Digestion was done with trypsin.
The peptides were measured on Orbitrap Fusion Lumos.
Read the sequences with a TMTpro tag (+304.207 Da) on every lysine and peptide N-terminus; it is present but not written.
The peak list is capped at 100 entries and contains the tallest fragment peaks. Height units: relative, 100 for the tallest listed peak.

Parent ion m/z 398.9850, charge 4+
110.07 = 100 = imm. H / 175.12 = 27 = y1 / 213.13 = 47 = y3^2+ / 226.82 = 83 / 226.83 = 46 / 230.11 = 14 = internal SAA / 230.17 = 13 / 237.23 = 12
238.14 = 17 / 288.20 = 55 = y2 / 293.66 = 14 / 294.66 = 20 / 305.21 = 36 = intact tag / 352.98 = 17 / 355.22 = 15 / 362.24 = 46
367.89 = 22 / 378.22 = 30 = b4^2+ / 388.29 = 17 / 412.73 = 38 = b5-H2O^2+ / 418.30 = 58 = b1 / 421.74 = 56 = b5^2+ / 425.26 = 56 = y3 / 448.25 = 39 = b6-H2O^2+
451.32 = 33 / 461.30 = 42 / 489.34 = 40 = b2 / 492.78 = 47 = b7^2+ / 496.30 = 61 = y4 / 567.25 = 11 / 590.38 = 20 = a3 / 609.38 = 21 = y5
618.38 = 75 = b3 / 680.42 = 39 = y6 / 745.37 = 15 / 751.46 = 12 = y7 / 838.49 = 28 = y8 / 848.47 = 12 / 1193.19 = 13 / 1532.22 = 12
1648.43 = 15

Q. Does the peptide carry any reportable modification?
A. None to report.

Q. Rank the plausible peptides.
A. {"IAEHSAALAHIR": "secure"}

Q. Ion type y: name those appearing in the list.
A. y1, y2, y3, y4, y5, y6, y7 and y8.

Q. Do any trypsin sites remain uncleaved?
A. It has none.

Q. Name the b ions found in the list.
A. b1, b2, b3, b4, b5 and b7.